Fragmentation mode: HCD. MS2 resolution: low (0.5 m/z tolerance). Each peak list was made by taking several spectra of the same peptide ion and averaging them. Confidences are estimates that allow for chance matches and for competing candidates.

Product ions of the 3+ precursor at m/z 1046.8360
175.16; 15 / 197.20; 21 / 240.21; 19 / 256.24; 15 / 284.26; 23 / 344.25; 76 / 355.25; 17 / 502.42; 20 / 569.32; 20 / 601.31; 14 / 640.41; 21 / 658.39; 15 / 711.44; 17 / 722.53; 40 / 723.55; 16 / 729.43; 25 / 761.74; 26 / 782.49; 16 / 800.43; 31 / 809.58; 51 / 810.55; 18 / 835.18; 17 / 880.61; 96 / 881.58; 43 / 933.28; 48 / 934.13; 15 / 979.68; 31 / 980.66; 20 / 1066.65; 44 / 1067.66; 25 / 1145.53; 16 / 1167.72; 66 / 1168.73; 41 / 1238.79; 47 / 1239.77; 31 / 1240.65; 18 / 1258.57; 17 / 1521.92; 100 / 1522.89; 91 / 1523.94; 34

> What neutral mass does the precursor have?
It comes to 3137.486 Da, via (m/z − 1.00728) × 3.

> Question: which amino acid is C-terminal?
Arginine, R.

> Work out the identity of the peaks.
175.16 [y1], 240.21 [b2-18], 502.42 [y4], 569.32 [b5-18], 640.41 [b6-18], 658.39 [b6], 711.44 [b7-18], 722.53 [y6], 723.55 [y6 13C], 729.43 [b7], 782.49 [b8-18], 800.43 [b8], 809.58 [y7], 810.55 [y7 13C], 880.61 [y8], 881.58 [y8 13C], 979.68 [y9], 980.66 [y9 13C], 1066.65 [y10], 1067.66 [y10 13C], 1145.53 [b11], 1167.72 [y11], 1168.73 [y11 13C], 1238.79 [y12], 1239.77 [y12 13C], 1258.57 [b12]

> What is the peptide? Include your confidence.
EQEEAAAASEELPVM(ox)PW(ox)ATSVASGYTLLR (95%)

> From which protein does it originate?
NADP-dependent malic enzyme, chloroplastic (MOD1, P16243), residues 74 to 102.

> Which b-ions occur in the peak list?
b6, b7, b8, b11 and b12.

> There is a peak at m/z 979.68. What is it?
For m/z 979.68, the assignment is y9: the last 9 residues (VASGYTLLR), charge 1+.